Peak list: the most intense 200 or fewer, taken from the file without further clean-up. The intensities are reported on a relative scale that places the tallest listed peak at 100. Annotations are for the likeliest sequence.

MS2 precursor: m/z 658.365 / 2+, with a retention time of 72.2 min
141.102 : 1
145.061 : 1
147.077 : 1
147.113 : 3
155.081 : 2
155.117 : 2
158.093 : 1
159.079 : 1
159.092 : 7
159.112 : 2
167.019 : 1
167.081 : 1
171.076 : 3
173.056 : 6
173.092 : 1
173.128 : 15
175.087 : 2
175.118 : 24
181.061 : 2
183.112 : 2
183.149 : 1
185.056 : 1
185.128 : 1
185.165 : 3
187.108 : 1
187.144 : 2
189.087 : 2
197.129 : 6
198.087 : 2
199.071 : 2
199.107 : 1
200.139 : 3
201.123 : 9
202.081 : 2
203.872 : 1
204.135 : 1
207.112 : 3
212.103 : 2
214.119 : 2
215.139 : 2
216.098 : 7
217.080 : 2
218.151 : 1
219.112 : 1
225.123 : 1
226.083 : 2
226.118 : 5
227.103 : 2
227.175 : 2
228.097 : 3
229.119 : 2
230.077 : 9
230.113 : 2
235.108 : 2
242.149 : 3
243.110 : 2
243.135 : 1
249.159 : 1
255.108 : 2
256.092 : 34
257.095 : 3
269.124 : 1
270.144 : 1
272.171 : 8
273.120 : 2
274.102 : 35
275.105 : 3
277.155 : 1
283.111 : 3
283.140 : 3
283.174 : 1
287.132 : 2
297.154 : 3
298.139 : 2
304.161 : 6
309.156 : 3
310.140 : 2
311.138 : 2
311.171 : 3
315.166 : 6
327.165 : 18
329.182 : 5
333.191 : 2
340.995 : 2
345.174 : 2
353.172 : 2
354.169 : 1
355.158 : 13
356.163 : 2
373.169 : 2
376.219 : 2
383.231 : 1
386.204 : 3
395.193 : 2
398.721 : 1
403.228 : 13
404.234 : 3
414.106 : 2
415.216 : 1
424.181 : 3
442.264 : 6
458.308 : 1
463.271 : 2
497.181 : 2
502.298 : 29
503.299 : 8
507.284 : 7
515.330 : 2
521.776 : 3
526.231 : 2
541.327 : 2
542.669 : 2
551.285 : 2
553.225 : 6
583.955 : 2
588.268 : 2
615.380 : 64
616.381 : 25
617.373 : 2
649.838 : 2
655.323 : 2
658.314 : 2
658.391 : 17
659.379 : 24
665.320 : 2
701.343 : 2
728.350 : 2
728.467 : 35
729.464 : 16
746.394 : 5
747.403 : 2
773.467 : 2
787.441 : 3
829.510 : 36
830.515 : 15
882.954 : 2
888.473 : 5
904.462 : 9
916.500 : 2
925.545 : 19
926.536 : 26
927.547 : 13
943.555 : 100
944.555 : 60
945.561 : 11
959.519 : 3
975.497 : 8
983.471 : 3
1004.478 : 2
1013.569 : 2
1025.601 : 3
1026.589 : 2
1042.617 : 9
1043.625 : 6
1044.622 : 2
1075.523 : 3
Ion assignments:
a2: 145.06
y1-NH3: 158.09
b2: 173.06
int TV-CO: 173.13
y1: 175.12
int TV-H2O: 183.11
int TI-CO: 187.14
int DT-CO: 189.09
int TI-H2O: 197.13
int NT-H2O: 198.09
int DT-H2O: 199.07
int TV: 201.12
int VN: 214.12
int TI: 215.14
int NT: 216.10
int DT: 217.08
int II: 227.18
int VE: 229.12
b3-H2O: 256.09
b3-H2O 13C: 257.10
b3: 274.10
b3 13C: 275.11
y2-NH3: 287.13
int TVN-H2O: 297.15
y2: 304.16
int NTI-H2O: 311.17
int TVN: 315.17
int NTI: 329.18
a4: 345.17
b4-H2O: 355.16
b4-H2O 13C: 356.16
b4: 373.17
y3-NH3: 386.20
y3: 403.23
y3 13C: 404.23
int NTII: 442.26
y8-H2O++: 463.27
y4: 502.30
y4 13C: 503.30
y5: 615.38
y5 13C: 616.38
b7: 701.34
y6: 728.47
y7: 829.51
y7 13C: 830.52
y8-H2O: 925.55
y8-NH3: 926.54
y8-NH3 13C: 927.55
y8: 943.56
y8 13C: 944.56
y8 13C2: 945.56
y9-NH3: 1025.60
y9: 1042.62
y9 13C: 1043.63
y9 13C2: 1044.62
Proposed peptide: GDTVNTIIVVER, 99%
PTMs: none
Formula: C56H98N16O20
Theoretical neutral mass: 1314.7143 Da
Matched intensity: 69%
Cleavages seen: 10 of 11
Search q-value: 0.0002
Protein match: Golgi-associated, olfactory signaling regulator (Gfy, M0RCZ2)
Organism: Rattus norvegicus

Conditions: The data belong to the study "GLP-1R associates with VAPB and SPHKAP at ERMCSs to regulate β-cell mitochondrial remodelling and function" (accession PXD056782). The sample was prepared from Rattus norvegicus. Conditions of this sample: material: beta cell line (insulinoma cells); extract: anti-FLAG co-immunoprecipitate, on-bead tryptic digest. Peptides were produced with trypsin as the protease. Acquisition: HCD on Q Exactive.